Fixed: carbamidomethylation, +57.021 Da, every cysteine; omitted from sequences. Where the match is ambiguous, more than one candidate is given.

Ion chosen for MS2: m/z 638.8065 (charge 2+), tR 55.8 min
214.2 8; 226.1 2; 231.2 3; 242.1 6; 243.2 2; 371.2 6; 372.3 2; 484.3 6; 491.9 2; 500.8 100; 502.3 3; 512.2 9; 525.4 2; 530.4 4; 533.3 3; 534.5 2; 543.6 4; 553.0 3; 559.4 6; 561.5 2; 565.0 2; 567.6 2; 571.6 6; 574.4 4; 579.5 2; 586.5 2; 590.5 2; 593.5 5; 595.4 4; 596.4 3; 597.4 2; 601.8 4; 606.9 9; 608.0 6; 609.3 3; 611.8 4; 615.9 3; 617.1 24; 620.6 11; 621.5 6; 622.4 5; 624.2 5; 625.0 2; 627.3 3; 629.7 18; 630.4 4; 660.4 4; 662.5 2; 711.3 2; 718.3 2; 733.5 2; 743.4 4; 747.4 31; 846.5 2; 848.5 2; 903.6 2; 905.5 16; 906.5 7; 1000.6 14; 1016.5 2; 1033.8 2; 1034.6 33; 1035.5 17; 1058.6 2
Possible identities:
* EFPGVSTGPEEK 99%
Precursor mass error: +0.1 ppm; Explained intensity: 49%; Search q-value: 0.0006; Measured neutral mass: 1275.598 Da
Peaks accounted for:
214.2 8 "?"; 226.1 2 "?"; 231.2 3 "?"; 242.1 6 "?"; 243.2 2 "?"; 371.2 6 "?"; 372.3 2 "?"; 484.3 6 "y4-H2O+"; 491.9 2 "?"; 500.8 100 "y10++"; 502.3 3 "?"; 512.2 9 "b5-H2O+"; 525.4 2 "?"; 530.4 4 "b5+"; 533.3 3 "?"; 534.5 2 "?"; 543.6 4 "?"; 553.0 3 "?"; 559.4 6 "y5+"; 561.5 2 "?"; 565.0 2 "?"; 567.6 2 "?"; 571.6 6 "?"; 574.4 4 "y11++"; 579.5 2 "?"; 586.5 2 "?"; 590.5 2 "?"; 593.5 5 "?"; 595.4 4 "?"; 596.4 3 "?"; 597.4 2 "?"; 601.8 4 "?"; 606.9 9 "?"; 608.0 6 "?"; 609.3 3 "?"; 611.8 4 "?"; 615.9 3 "?"; 617.1 24 "b6+"; 620.6 11 "?"; 621.5 6 "?"; 622.4 5 "?"; 624.2 5 "?"; 625.0 2 "?"; 627.3 3 "?"; 629.7 18 "parent-H2O++"; 630.4 4 "?"; 660.4 4 "y6+"; 662.5 2 "?"; 711.3 2 "?"; 718.3 2 "b7+"; 733.5 2 "?"; 743.4 4 "?"; 747.4 31 "y7+"; 846.5 2 "?"; 848.5 2 "?"; 903.6 2 "y9+"; 905.5 16 "?"; 906.5 7 "?"; 1000.6 14 "y10+"; 1016.5 2 "?"; 1033.8 2 "?"; 1034.6 33 "?"; 1035.5 17 "?"; 1058.6 2 "?"

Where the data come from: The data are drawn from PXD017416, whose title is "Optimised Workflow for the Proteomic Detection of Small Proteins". The biological material was derived from Bacillus subtilis subsp. subtilis str. 168. Sample conditions: strain: 168 trp+; material: cells; extract: Lys-C digest; method: LTQ Orbitrap Elite, CID. The method of fragmentation was CID. Expect fragment mass errors of up to 0.5 m/z.